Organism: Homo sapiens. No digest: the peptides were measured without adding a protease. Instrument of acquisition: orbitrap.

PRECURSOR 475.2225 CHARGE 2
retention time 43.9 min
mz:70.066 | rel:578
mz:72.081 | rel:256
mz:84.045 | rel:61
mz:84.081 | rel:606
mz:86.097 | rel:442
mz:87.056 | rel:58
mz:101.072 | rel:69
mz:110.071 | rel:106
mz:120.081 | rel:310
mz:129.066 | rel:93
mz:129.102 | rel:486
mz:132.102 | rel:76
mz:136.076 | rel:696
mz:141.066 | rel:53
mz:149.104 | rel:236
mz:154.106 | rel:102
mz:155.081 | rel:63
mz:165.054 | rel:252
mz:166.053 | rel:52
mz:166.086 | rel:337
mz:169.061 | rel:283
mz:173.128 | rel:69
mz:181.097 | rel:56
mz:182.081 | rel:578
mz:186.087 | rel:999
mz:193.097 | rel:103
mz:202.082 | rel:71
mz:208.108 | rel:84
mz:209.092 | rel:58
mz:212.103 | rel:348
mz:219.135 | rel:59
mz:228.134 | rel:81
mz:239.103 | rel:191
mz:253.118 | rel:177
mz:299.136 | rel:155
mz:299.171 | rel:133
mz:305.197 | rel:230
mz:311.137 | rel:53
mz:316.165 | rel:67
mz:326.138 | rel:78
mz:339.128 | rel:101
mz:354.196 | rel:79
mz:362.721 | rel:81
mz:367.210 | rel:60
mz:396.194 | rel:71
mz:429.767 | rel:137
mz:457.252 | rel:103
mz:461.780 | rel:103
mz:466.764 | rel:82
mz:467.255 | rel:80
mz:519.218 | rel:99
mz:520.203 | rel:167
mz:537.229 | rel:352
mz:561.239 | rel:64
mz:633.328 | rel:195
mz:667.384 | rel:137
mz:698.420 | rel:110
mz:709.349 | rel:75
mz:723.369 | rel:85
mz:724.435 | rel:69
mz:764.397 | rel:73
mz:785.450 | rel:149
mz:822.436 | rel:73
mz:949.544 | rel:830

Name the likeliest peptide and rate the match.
{"GQINPNSGY": "confident"}

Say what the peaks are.
186.09 is b2, 136.08 is immonium Y, 70.07 is immonium P, 182.08 is y1, 86.10 is immonium L/I, 537.23 is y5, 169.06 is b2-NH3, 239.10 is y2, 520.20 is y5-NH3, 299.14 is internal-PNS, 299.17 is b3, 519.22 is y5-H2O, 326.14 is y3, 101.07 is immonium Q, 84.05 is immonium Q-NH3, 87.06 is immonium N
Probably mixed in: KLKGVGDSF, 2+, precursor 475.77. Ions: 166.09 is y1, 253.12 is y2, 698.42 is b7, 709.35 is y7, 785.45 is b8, 822.44 is y8